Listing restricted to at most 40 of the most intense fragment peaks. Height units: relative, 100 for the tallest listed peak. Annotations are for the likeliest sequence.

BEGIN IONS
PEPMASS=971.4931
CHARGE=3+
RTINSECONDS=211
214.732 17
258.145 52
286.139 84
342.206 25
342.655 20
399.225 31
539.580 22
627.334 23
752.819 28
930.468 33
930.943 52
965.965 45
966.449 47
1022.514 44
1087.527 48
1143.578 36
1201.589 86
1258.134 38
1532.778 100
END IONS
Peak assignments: a2 at 258.15, b2 at 286.14, internal LLD at 342.21, b3 at 399.23, b5 at 627.33, y16++ at 930.47, y17++ at 965.97, y18++ at 1022.51, y10-H2O at 1087.53, y20++ at 1143.58
First choice: D[Carbamidomethyl]LLLDIEIAPC[Carbamidomethyl]EIVRDDDNLALSSR, 20%; alternatively [Carbamidomethyl]-DLLLDIEIAPC[Carbamidomethyl]EIVRDDDNLALSSR, 15%

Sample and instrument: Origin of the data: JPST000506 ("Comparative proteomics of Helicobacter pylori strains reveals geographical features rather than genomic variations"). Protein digestion was performed with trypsin.